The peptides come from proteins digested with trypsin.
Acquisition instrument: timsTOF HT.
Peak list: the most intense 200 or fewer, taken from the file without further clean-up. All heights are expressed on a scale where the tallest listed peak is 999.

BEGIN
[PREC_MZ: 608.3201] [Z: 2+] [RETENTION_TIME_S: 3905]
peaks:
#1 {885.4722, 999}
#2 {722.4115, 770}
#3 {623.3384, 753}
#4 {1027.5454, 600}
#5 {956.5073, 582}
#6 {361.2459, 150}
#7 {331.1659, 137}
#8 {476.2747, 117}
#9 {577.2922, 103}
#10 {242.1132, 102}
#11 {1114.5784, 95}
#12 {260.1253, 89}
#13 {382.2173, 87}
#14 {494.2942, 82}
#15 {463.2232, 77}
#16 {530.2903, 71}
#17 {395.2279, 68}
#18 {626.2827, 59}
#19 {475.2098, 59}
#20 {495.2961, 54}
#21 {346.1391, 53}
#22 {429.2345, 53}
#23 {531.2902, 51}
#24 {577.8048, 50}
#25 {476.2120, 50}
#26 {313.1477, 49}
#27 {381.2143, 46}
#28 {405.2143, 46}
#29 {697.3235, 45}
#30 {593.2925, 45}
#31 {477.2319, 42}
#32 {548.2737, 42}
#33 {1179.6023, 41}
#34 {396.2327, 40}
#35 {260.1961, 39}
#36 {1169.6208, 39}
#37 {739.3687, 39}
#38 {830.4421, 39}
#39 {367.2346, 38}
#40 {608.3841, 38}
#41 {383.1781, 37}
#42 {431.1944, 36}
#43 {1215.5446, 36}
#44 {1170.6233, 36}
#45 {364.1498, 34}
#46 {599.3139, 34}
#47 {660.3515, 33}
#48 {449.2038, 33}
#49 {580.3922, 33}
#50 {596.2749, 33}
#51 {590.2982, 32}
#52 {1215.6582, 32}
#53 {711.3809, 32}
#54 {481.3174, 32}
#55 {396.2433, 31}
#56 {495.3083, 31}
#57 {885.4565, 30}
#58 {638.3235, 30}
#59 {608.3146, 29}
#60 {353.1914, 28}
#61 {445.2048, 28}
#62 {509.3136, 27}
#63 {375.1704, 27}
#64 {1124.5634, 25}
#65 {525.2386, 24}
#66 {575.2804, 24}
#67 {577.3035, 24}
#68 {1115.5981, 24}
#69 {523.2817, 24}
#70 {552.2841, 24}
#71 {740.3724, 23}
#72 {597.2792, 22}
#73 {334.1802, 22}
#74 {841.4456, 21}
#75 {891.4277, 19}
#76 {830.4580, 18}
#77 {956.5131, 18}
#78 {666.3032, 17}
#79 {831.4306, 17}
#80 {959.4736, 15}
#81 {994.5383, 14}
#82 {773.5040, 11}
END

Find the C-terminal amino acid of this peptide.
K (lysine).

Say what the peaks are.
242.1132 = b3-H2O, 260.1253 = b3, 260.1961 = y2, 313.1477 = b4-H2O, 331.1659 = b4, 346.1391 = internal FDT-H2O, 353.1914 = y6-NH3^2, 361.2459 = y3, 364.1498 = internal FDT, 405.2143 = internal AAYV, 476.2747 = y4, 477.2319 = internal FDTL, 525.2386 = internal YVFD, 575.2804 = b6-H2O, 593.2925 = b6, 599.3139 = prec-H2O^2, 608.3146 = prec^2, 623.3384 = y5, 722.4115 = y6, 885.4722 = y7, 956.5073 = y8, 1027.5454 = y9, 1114.5784 = y10

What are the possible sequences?
TSAAYVFDTLK (prob. 99%)

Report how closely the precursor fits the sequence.
The m/z should be 608.3164 in theory, so the error is +6.0 ppm.

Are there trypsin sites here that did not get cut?
There are none.

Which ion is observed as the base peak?
The peak at m/z 885.4722 is the ion y7, which here means the last 7 residues (YVFDTLK), charge 1+.